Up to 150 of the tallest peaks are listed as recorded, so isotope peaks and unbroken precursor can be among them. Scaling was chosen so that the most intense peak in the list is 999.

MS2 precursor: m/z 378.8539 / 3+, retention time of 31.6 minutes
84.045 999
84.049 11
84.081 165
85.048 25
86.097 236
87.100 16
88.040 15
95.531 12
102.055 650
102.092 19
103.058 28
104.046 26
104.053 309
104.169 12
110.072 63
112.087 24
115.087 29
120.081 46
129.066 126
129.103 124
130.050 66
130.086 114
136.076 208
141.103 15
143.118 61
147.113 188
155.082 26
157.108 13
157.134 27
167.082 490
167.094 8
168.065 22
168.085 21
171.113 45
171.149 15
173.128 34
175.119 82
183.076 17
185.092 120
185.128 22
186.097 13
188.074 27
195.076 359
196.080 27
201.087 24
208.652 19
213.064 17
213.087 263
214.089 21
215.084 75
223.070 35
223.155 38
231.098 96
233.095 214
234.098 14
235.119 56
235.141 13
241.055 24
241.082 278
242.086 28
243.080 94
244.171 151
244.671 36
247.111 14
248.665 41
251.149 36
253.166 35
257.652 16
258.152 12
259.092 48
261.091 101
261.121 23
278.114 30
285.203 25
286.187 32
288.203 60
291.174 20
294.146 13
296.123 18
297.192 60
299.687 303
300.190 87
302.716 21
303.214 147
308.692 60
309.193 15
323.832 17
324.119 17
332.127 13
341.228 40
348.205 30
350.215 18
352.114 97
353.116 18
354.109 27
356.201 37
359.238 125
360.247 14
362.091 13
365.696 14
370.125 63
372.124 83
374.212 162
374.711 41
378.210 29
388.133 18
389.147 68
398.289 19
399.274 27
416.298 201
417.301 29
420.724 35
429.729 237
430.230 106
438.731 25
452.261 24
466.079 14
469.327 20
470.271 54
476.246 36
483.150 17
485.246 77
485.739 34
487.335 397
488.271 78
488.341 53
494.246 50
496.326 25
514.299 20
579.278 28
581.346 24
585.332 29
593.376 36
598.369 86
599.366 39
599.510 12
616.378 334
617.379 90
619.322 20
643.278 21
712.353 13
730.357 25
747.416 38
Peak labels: 84.045 immonium E-H2O | 102.055 a1 | 487.335 y4 | 616.378 y5 | 104.053 immonium M | 299.687 y5-H2O++ | 241.082 b2-H2O | 429.729 y7-H2O++ | 86.097 immonium L/I | 233.095 int. EM-CO | 416.298 y3 | 147.113 y1 | 84.081 immonium K-NH3 | 374.212 y6++ | 244.171 y4++ | 303.214 y2 | 129.103 y1-H2O | 130.086 y1-NH3 | 430.230 y7-H2O++ iso1 | 261.091 int. EM | 231.098 a2 | 243.080 int. EM-H2O | 617.379 y5 iso1 | 300.190 y5-H2O++ iso1 | 598.369 y5-H2O | 370.125 b3-H2O | 308.692 y5++ | 470.271 int. EALR | 488.341 y4 iso1 | 494.246 y8-H2O++ | 259.092 b2 | 374.711 y6++ iso1 | 341.228 int. ALR | 747.416 y6 | 244.671 y4++ iso1 | 286.187 y2-NH3 | 417.301 y3 iso1 | 103.058 a1 iso1 | 242.086 b2-H2O iso1 | 157.134 int. AL-CO | 399.274 y3-NH3 | 285.203 y2-H2O | 438.731 y7++ | 85.048 immonium E-H2O iso1 | 201.087 int. EA | 112.087 immonium R-NH3 | 185.128 int. AL | 469.327 y4-H2O | 398.289 y3-H2O | 208.652 y3++ | 388.133 b3 | 183.076 int. EA-H2O | 87.100 immonium L/I iso1 | 309.193 y5++ iso1 | 234.098 int. EM-CO iso1 | 365.696 y6-NH3++ | 332.127 int. MEA
Rank 1: EEEMEALRK [99%]
Elemental formula: C46H79N13O18S; Calculated mass: 1133.5387 Da; Bond coverage: 7 of 8; Source protein: Paramyosin (unc-15, P10567); Protein positions: 507-515; Precursor neutral mass: 1133.540 Da

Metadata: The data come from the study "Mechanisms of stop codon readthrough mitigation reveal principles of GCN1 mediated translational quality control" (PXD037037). Species in the dataset: Caenorhabditis elegans and Homo sapiens. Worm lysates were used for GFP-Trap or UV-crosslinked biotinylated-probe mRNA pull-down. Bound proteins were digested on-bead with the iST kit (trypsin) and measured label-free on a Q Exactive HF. The protease here was trypsin. Spectra were recorded on Q Exactive HF using HCD fragmentation.